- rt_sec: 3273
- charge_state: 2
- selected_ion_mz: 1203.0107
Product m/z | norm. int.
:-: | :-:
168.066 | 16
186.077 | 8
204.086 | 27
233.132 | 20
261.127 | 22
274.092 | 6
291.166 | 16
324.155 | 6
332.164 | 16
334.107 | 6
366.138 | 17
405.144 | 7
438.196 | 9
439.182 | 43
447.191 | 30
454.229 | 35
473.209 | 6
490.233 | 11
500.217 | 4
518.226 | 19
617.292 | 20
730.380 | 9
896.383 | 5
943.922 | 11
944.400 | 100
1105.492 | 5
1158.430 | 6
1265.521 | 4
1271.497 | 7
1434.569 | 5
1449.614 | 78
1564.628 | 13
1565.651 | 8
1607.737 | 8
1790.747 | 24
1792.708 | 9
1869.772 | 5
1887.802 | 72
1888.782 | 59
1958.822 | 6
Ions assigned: 291.166 is y_3, 454.229 is y_4, 617.292 is y_5, 730.380 is y_6, 1105.492 is y_10, 1265.521 is y_11, 1449.614 is y_13, 1564.628 is y_14, 1790.747 is y_16, 1887.802 is y_17, 944.400 is y_17(2+), 1958.822 is y_18, 261.127 is b_2, 332.164 is b_3, 447.191 is b_4, 518.226 is b_5, 1869.772 is y_17-H2O, 500.217 is b_5-H2O, 233.132 is a_2, 490.233 is a_5, 324.155 is internal PPQ[Deamidated], 439.182 is internal PPQ[Deamidated]D
Assignment: M[Oxidation]LADAPPQ[Deamidated]DPSC[Carbamidomethyl]C[Carbamidomethyl]SGALYYGSK (fairly high)
Mods: oxidation on M1, deamidation on Q8, carbamidomethylation on C12 and carbamidomethylation on C13; Formula: C101H153N25O37S3; Theoretical neutral mass: 2404.0021 Da; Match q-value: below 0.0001; Protein's organism: Homo sapiens; Measured neutral mass: 2404.007 Da; Residues whose order the peaks leave open: M1-L2, P7-Q8, P10-S11, C13-A16, G20-K22

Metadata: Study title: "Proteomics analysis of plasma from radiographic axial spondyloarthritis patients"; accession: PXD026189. Organism of origin: Homo sapiens. Experimental condition: material: depleted plasma; treatment: adalimumab; clinical group: axial spondyloarthritis, non-responder. Digestion enzyme: trypsin. The mass spectrometer used for acquisition was Q Exactive HF.